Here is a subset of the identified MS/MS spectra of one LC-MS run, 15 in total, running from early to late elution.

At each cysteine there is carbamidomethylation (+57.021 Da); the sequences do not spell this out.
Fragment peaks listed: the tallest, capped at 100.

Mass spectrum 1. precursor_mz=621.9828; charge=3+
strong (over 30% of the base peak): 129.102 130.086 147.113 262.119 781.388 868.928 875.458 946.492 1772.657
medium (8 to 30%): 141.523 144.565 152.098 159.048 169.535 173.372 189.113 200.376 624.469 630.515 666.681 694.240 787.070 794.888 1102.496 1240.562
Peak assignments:
- 147.113: y1+
- 875.458: y9+
- 946.492: y10+
- 794.888: y15++
- 781.388: b6+
- 129.102: y1-H2O+
- 130.086: y1-NH3+
Candidate: KFNVEYHAGGATQNSIK (confidence 90%)
Theoretical neutral mass: 1862.9275 Da
Error: -0.5 ppm
Explained intensity: 49%

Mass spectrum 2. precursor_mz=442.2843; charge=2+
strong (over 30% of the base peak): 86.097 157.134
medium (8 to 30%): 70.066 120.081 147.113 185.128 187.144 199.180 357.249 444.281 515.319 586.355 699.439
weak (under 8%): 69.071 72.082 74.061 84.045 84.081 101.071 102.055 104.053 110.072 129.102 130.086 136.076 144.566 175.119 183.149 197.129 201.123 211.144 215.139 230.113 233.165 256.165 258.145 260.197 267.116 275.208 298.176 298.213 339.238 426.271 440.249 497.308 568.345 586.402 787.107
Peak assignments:
- 147.113: y1+
- 260.197: y2+
- 357.249: y3+
- 444.281: y4+
- 515.319: y5+
- 586.355: y6+
- 699.439: y7+
- 185.128: b2+
- 298.213: b3+
- 129.102: y1-H2O+
- 130.086: y1-NH3+
- 339.238: y3-H2O+
- 426.271: y4-H2O+
- 497.308: y5-H2O+
- 568.345: y6-H2O+
- 157.134: a2+
- 183.149: internal PL-CO
- 211.144: internal PL
- 230.113: internal AAS
- 256.165: internal IAA
- 298.176: internal SPL
- 70.066: immonium P
- 84.081: immonium K-NH3
- 86.097: immonium L/I
Candidate: ALIAASPLK (confidence 99%)
Theoretical neutral mass: 882.5539 Da
Error: +0.2 ppm
Explained intensity: 80%

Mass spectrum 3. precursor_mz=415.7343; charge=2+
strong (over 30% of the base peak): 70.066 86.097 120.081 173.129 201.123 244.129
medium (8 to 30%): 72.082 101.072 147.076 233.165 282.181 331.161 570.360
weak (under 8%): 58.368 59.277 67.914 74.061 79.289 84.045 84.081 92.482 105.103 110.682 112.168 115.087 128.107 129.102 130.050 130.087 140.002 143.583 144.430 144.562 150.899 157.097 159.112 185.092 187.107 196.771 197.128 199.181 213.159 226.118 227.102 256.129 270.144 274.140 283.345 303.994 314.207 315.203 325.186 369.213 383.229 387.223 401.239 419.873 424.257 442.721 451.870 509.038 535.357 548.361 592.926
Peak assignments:
- 147.076: y1+
- 244.129: y2+
- 331.161: y3+
- 201.123: b2+
- 314.207: b3+
- 401.239: b4+
- 130.050: y1-NH3+
- 226.118: y2-H2O+
- 227.102: y2-NH3+
- 383.229: b4-H2O+
- 74.061: a1+
- 173.129: a2+
- 157.097: internal SP-CO
- 159.112: internal SV-CO
- 185.092: internal SP
- 187.107: internal SV
- 213.159: internal VL
- 256.129: internal SVS-H2O
- 274.140: internal SVS
- 387.223: internal LSVS
- 70.066: immonium P
- 72.082: immonium V
- 84.045: immonium Q-NH3
- 86.097: immonium L/I
- 101.072: immonium Q
Candidate: TVLSVSPQ (confidence 99%)
Theoretical neutral mass: 829.4545 Da
Error: -0.6 ppm
Explained intensity: 72%
Taxon: Dicentrarchus labrax

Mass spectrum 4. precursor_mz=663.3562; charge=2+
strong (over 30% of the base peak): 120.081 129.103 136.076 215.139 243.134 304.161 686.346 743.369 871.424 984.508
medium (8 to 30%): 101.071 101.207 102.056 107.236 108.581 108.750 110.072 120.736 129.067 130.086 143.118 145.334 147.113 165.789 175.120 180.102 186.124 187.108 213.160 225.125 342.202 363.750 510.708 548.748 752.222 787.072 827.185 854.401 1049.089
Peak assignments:
- 175.120: y1+
- 304.161: y2+
- 686.346: y6+
- 743.369: y7+
- 871.424: y8+
- 984.508: y9+
- 243.134: b2+
- 342.202: b3+
- 854.401: y8-NH3+
- 225.125: b2-H2O+
- 102.056: a1+
- 215.139: a2+
- 213.160: internal LV
- 101.071: immonium Q
Candidate: ELVLQGPAVDER (confidence 99%)
Theoretical neutral mass: 1324.6987 Da
Error: -0.6 ppm
Explained intensity: 55%
Taxon: Dicentrarchus labrax

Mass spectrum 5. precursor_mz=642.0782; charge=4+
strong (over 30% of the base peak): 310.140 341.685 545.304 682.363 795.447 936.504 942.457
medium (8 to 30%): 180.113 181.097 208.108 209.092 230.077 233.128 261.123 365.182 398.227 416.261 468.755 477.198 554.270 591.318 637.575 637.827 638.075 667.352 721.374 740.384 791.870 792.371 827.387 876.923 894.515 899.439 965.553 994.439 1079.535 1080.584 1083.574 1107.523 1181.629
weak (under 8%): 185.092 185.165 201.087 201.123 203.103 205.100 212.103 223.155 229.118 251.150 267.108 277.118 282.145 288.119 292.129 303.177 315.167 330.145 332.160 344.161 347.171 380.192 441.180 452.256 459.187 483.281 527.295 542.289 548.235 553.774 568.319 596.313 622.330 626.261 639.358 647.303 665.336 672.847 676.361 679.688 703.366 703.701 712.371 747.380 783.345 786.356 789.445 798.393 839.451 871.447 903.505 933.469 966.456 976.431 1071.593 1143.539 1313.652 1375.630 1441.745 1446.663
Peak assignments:
- 303.177: y2+
- 416.261: y3+
- 545.304: y4+
- 682.363: y5+
- 341.685: y5++
- 795.447: y6+
- 398.227: y6++
- 894.515: y7+
- 965.553: y8+
- 483.281: y8++
- 1080.584: y9+
- 1181.629: y10+
- 591.318: y10++
- 672.847: y11++
- 1441.745: y12+
- 721.374: y12++
- 679.688: y17+++
- 703.366: y18+++
- 527.295: y4-H2O+
- 665.336: y5-NH3+
- 712.371: y12-H2O++
- 208.108: b2-H2O+
- 209.092: b2-NH3+
- 310.140: b3-NH3+
- 441.180: b4-NH3+
- 626.261: b6-H2O+
- 783.345: b7-NH3+
- 994.439: b9-NH3+
- 1107.523: b10-NH3+
- 553.774: b10-H2O++
- 554.270: b10-NH3++
- 791.870: b14-H2O++
- 827.387: b15-H2O++
- 876.923: b16-H2O++
- 933.469: b17-H2O++
- 637.575: precursor-H2O++++
- 637.827: precursor-NH3++++
- 212.103: internal PN
- 223.155: internal IH-CO
- 233.128: internal PY-CO
- 251.150: internal IH
- 261.123: internal PY
- 267.108: internal HE
- 288.119: internal TDA
- 380.192: internal IHE
- 477.198: internal PYTD
- 548.235: internal PYTDA
- 647.303: internal PYTDAV
- 638.075: precursor-NH3++++ isotope
- 703.701: y18+++ isotope
- 792.371: b14-H2O++ isotope
Candidate: QPTMADRPNLPYTDAVIHEIQR (confidence 99%)
Theoretical neutral mass: 2564.2806 Da
Error: +1.2 ppm
Explained intensity: 68%

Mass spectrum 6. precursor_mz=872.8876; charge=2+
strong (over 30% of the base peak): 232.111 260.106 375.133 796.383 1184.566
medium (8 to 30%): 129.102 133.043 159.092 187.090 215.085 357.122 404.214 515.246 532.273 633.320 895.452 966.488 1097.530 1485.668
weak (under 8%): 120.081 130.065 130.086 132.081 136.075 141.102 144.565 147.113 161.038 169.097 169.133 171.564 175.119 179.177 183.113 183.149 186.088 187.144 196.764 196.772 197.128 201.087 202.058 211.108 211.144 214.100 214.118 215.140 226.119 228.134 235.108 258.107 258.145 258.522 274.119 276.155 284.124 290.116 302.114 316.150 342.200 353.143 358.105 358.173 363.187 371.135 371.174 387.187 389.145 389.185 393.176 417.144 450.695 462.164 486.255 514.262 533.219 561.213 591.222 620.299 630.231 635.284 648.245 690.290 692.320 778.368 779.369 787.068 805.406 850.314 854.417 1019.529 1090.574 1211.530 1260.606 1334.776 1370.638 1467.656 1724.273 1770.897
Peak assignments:
- 147.113: y1+
- 276.155: y2+
- 404.214: y4+
- 532.273: y5+
- 633.320: y6+
- 796.383: y7+
- 895.452: y8+
- 966.488: y9+
- 1097.530: y10+
- 1184.566: y11+
- 1370.638: y12+
- 1485.668: y13+
- 260.106: b2+
- 375.133: b3+
- 561.213: b4+
- 648.245: b5+
- 850.314: b7+
- 129.102: y1-H2O+
- 130.086: y1-NH3+
- 258.145: y2-H2O+
- 387.187: y4-NH3+
- 514.262: y5-H2O+
- 515.246: y5-NH3+
- 778.368: y7-H2O+
- 1467.656: y13-H2O+
- 357.122: b3-H2O+
- 630.231: b5-H2O+
- 133.043: a1+
- 232.111: a2+
- 533.219: a4+
- 186.088: internal QG
- 201.087: internal AE
- 258.107: internal GAE
- 274.119: internal WS
- 290.116: internal SMA
- 302.114: internal DW
- 358.173: internal TQGA
- 371.135: internal DWS-H2O
- 389.145: internal DWS
- 389.185: internal SMAV
- 393.176: internal YTQ
- 136.075: immonium Y
- 159.092: immonium W
Candidate: CVDWSMAVYTQGAEK (confidence 99%)
Theoretical neutral mass: 1743.7596 Da
Error: +0.6 ppm
Explained intensity: 76%
Taxon: Dicentrarchus labrax

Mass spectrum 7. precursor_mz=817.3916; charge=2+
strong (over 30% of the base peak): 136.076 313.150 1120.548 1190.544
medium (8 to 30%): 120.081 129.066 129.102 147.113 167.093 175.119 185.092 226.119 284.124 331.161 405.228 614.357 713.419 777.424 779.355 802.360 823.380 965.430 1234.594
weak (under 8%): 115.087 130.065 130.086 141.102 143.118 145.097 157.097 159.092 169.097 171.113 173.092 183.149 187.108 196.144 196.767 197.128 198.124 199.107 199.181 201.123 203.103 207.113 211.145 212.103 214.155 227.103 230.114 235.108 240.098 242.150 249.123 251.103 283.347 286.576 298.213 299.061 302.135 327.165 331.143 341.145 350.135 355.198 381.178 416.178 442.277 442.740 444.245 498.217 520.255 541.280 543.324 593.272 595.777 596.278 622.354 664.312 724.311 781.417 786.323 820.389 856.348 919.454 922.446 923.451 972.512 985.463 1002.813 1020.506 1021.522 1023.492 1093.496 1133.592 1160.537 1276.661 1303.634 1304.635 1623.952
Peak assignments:
- 175.119: y1+
- 405.228: y3+
- 520.255: y4+
- 779.355: y6+
- 965.430: y7+
- 1093.496: y8+
- 1190.544: y9+
- 595.777: y9++
- 1303.634: y10+
- 203.103: b2+
- 331.161: b3+
- 444.245: b4+
- 381.178: y6-H2O++
- 185.092: b2-H2O+
- 313.150: b3-H2O+
- 786.323: internal PQWCVD
- 159.092: immonium W
- 596.278: y9++ isotope
- 1304.635: y10+ isotope
Candidate: TTQIPQWCVDMVR (confidence 99%)
Theoretical neutral mass: 1632.7752 Da
Error: -4.0 ppm
Explained intensity: 37%

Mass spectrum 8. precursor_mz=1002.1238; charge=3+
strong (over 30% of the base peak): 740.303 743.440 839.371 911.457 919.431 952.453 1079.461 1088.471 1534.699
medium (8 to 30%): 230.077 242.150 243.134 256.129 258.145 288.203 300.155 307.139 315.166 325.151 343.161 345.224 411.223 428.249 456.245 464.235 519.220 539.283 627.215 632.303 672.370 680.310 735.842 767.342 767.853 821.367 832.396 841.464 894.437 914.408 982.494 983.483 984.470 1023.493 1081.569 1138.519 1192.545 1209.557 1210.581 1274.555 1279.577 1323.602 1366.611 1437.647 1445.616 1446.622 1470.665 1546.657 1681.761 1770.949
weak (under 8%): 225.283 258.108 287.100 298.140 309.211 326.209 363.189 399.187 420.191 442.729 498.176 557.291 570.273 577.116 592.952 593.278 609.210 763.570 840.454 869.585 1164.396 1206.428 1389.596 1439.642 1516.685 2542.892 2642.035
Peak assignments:
- 288.203: y2+
- 672.370: y6+
- 832.396: y7+
- 919.431: y8+
- 1079.461: y9+
- 1192.545: y10+
- 1279.577: y11+
- 1366.611: y12+
- 1437.647: y13+
- 1534.699: y14+
- 767.853: y14++
- 1681.761: y15+
- 498.176: b5+
- 627.215: b6+
- 740.303: b7+
- 839.371: b8+
- 420.191: b8++
- 952.453: b9+
- 1023.493: b10+
- 1138.519: b11+
- 1209.557: b12+
- 1323.602: b13+
- 1470.665: b14+
- 735.842: b14++
- 1516.685: y14-H2O+
- 609.210: b6-H2O+
- 821.367: b8-H2O+
- 243.134: internal EL
- 256.129: internal PAS
- 258.108: internal ADA
- 300.155: internal LAD
- 343.161: internal PASS
- 456.245: internal PASSI
Candidate: MGHGDELVLADANFPASSICSCGPTEIR (confidence 99%)
Theoretical neutral mass: 3003.3525 Da
Error: -1.0 ppm
Explained intensity: 54%
Taxon: Dicentrarchus labrax

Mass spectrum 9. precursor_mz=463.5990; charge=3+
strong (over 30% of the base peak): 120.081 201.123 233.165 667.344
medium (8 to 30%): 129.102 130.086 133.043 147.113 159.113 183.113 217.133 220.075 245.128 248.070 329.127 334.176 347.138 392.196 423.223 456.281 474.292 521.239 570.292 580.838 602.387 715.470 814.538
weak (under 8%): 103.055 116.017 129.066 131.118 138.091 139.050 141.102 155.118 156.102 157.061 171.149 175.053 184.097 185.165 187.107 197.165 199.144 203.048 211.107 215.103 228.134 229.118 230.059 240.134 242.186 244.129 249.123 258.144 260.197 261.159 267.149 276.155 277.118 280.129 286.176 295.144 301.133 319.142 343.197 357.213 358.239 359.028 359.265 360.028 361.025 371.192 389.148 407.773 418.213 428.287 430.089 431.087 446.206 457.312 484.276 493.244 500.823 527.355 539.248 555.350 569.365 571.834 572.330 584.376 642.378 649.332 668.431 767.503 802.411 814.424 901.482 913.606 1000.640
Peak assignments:
- 147.113: y1+
- 260.197: y2+
- 359.265: y3+
- 474.292: y4+
- 602.387: y5+
- 715.470: y6+
- 358.239: y6++
- 814.538: y7+
- 407.773: y7++
- 913.606: y8+
- 457.312: y8++
- 1000.640: y9+
- 500.823: y9++
- 580.838: y10++
- 229.118: b2+
- 389.148: b3+
- 129.102: y1-H2O+
- 130.086: y1-NH3+
- 242.186: y2-H2O+
- 456.281: y4-H2O+
- 584.376: y5-H2O+
- 571.834: y10-H2O++
- 572.330: y10-NH3++
- 211.107: b2-H2O+
- 201.123: a2+
- 286.176: internal SVV
- 329.127: internal CSV-H2O
- 343.197: internal KDV
- 347.138: internal CSV
- 357.213: internal IKD
- 446.206: internal CSVV
- 133.043: immonium C(cam)
Candidate: DLCSVVIKDVLK (confidence 99%)
Theoretical neutral mass: 1387.7745 Da
Error: +0.5 ppm
Explained intensity: 43%

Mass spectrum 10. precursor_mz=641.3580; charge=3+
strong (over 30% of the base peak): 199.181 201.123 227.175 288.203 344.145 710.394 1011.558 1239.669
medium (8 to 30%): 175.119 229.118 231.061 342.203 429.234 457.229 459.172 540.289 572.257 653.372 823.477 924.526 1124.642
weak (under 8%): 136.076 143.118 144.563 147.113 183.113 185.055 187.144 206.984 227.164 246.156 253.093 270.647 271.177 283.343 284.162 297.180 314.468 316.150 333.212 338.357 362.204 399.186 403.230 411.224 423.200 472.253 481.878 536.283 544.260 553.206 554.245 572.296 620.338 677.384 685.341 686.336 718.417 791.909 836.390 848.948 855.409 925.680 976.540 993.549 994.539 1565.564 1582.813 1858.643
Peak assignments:
- 175.119: y1+
- 288.203: y2+
- 403.230: y3+
- 540.289: y4+
- 270.647: y4++
- 653.372: y5+
- 710.394: y6+
- 823.477: y7+
- 924.526: y8+
- 1011.558: y9+
- 1124.642: y10+
- 1239.669: y11+
- 620.338: y11++
- 1582.813: y14+
- 791.909: y14++
- 227.175: b2+
- 271.177: y2-NH3+
- 993.549: y9-H2O+
- 994.539: y9-NH3+
- 199.181: a2+
- 183.113: internal IS-H2O
- 201.123: internal IS
- 229.118: internal ID
- 231.061: internal DD
- 253.093: internal HD
- 316.150: internal DIS
- 342.203: internal LID
- 344.145: internal IDD
- 423.200: internal GLHD
- 429.234: internal IDIS
- 457.229: internal LIDD
- 459.172: internal DDID
Candidate: ILIDDIDISTIGLHDLR (confidence 99%)
Theoretical neutral mass: 1921.0520 Da
Error: +0.1 ppm
Explained intensity: 84%
Taxon: Dicentrarchus labrax

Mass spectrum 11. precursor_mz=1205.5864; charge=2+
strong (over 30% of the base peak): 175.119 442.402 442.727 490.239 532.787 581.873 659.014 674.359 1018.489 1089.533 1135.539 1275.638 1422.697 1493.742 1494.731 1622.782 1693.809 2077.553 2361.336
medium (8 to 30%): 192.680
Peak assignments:
- 175.119: y1+
- 490.239: y4+
- 674.359: y6+
- 1018.489: y10+
- 1089.533: y11+
- 1275.638: y13+
- 1422.697: y14+
- 1493.742: y15+
- 1622.782: y16+
- 1693.809: y17+
- 1135.539: b10+
Candidate: KSWDSLAEAFSVASAADALSNNR (confidence 90%)
Theoretical neutral mass: 2409.1561 Da
Error: +0.9 ppm
Explained intensity: 65%
Taxon: Dicentrarchus labrax

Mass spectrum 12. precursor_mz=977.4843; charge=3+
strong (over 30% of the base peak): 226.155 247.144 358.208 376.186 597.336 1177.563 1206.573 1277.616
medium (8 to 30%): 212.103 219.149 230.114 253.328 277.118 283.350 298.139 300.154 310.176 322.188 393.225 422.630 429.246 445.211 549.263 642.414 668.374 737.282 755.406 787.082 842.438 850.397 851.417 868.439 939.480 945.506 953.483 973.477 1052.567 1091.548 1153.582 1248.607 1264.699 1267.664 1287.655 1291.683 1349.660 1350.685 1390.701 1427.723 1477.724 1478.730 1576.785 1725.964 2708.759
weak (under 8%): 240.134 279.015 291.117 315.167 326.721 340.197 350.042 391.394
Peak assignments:
- 358.208: y3+
- 429.246: y4+
- 597.336: y6+
- 668.374: y7+
- 755.406: y8+
- 842.438: y9+
- 973.477: y10+
- 1177.563: y12+
- 1248.607: y13+
- 1349.660: y14+
- 1153.582: b11+
- 340.197: y3-H2O+
- 868.439: b17-H2O++
- 212.103: internal TAG-H2O
- 230.114: internal TAG
- 240.134: internal APA
- 300.154: internal ALD
Candidate: DVPKPLSTDEALDSLTAGFMSSAPAAPNK (confidence 90%)
Theoretical neutral mass: 2929.4379 Da
Error: -2.3 ppm
Explained intensity: 38%
Likely interfering peptide: VFEVSLADLQNDEVAFR (2+), giving b2+ 247.144, y2+ 322.188, b3+ 376.186, y3+ 393.225, y9+ 1091.548, y10+ 1206.573, y11+ 1277.616, y12+ 1390.701, y13+ 1477.724

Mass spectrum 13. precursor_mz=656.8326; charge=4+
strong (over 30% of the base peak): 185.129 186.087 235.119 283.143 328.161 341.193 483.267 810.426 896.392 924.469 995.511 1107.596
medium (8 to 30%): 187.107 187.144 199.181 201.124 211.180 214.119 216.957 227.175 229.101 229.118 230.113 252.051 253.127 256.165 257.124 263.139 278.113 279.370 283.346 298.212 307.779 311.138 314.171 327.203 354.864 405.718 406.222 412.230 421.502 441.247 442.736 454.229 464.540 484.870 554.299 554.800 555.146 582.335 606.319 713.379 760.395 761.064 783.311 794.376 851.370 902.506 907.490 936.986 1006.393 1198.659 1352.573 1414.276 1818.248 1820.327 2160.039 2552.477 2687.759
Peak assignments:
- 341.193: y3+
- 412.230: y4+
- 483.267: y5+
- 582.335: y6+
- 713.379: y7+
- 810.426: y8+
- 405.718: y8++
- 924.469: y9+
- 995.511: y10+
- 554.800: y11++
- 311.138: b2+
- 187.107: y2-NH3+
- 454.229: y9-NH3++
- 783.311: b7-NH3+
- 896.392: b8-NH3+
- 283.143: a2+
- 214.119: internal AAA
- 256.165: internal AAI
- 257.124: internal NAA
- 298.212: internal AII
- 327.203: internal AAAI
- 328.161: internal NAAA
- 406.222: y8++ isotope
Candidate: YFGNFGNLYNAAAIIANPMVAAHGK (confidence 90%)
Theoretical neutral mass: 2623.3006 Da
Error: +0.3 ppm
Explained intensity: 47%
Taxon: Dicentrarchus labrax

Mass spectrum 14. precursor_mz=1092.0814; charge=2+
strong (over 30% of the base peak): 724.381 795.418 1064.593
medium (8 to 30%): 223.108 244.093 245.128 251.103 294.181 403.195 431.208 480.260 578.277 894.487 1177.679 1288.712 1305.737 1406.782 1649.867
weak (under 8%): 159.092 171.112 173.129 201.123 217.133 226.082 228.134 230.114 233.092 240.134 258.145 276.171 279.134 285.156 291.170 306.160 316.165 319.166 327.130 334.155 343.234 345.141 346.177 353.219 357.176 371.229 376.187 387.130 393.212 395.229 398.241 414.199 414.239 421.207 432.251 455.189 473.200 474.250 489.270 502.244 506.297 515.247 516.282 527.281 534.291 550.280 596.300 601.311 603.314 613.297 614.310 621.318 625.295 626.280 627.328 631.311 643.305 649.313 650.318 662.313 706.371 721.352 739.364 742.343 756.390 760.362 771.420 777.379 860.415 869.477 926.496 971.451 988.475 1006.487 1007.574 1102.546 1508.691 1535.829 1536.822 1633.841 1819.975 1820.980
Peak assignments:
- 294.181: y2+
- 480.260: y3+
- 627.328: y4+
- 724.381: y5+
- 795.418: y6+
- 894.487: y7+
- 1007.574: y8+
- 1064.593: y9+
- 1177.679: y10+
- 1305.737: y11+
- 1406.782: y12+
- 1535.829: y13+
- 1649.867: y14+
- 1819.975: y16+
- 251.103: b2+
- 421.207: b4+
- 534.291: b5+
- 777.379: b7+
- 1006.487: b9+
- 276.171: y2-H2O+
- 1288.712: y11-NH3+
- 233.092: b2-H2O+
- 346.177: b3-H2O+
- 403.195: b4-H2O+
- 516.282: b5-H2O+
- 631.311: b6-NH3+
- 860.415: b8-H2O+
- 988.475: b9-H2O+
- 1102.546: b10-NH3+
- 223.108: a2+
- 393.212: a4+
- 506.297: a5+
- 171.112: internal IG
- 173.129: internal SI-CO
- 201.123: internal SI
- 217.133: internal PF-CO
- 226.082: internal NE-H2O
- 228.134: internal LN
- 230.114: internal TQ
- 240.134: internal SIG-H2O
- 244.093: internal NE
- 245.128: internal PF
- 258.145: internal SIG
- 285.156: internal GLN
- 306.160: internal FW-CO
- 316.165: internal APF
- 327.130: internal NET-H2O
- 334.155: internal FW
- 345.141: internal NET
- 357.176: internal LNE
- 371.229: internal SIGL
- 398.241: internal IGLN
- 414.199: internal GLNE
- 431.208: internal PFW
- 473.200: internal NETQ
- 502.244: internal APFW
- 578.277: internal PFWF
- 159.092: immonium W
- 1536.822: y13+ isotope
- 1820.980: y16+ isotope
Candidate: YSIGLNETQLGIVAPFWFK (confidence 99%)
Theoretical neutral mass: 2182.1463 Da
Error: +0.9 ppm
Explained intensity: 82%
Taxon: Dicentrarchus labrax

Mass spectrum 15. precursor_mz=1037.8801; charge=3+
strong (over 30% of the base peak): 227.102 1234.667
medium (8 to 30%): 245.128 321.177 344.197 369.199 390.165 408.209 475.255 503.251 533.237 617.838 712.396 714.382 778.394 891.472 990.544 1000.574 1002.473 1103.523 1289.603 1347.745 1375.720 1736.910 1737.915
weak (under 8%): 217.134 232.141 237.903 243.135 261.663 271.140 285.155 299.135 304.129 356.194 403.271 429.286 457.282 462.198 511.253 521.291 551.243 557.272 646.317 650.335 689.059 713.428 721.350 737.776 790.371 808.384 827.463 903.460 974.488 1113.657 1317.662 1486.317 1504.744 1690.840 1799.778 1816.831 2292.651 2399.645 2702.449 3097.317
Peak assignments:
- 321.177: y3+
- 408.209: y4+
- 521.291: y5+
- 650.335: y6+
- 778.394: y7+
- 891.472: y8+
- 990.544: y9+
- 1234.667: y11+
- 617.838: y11++
- 1347.745: y12+
- 1736.910: y15+
- 551.243: b6+
- 721.350: b8+
- 808.384: b9+
- 1375.720: b15+
- 299.135: b4-H2O+
- 462.198: b5-H2O+
- 533.237: b6-H2O+
- 646.317: b7-H2O+
- 790.371: b9-H2O+
- 903.460: b10-H2O+
- 974.488: b11-H2O+
- 217.134: internal PF-CO
- 227.102: internal PE
- 243.135: internal EI
- 245.128: internal PF
- 271.140: internal VGN
- 285.155: internal GNL
- 344.197: internal PFV
- 390.165: internal PEY
- 457.282: internal LPFV
- 503.251: internal LPEY
- 714.382: internal PFVLQE
- 1737.915: y15+ isotope
Candidate: SAASYALGSIAVGNLPEYLPFVLQEISSSK (confidence 90%)
Theoretical neutral mass: 3110.6176 Da
Error: +0.3 ppm
Explained intensity: 69%
Taxon: Dicentrarchus labrax

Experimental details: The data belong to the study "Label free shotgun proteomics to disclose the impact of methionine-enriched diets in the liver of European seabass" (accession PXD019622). The biological source of the sample is Dicentrarchus labrax. The sample: material: liver; time: 85 days of feeding. Proteolysis: trypsin. Data were collected on Q Exactive.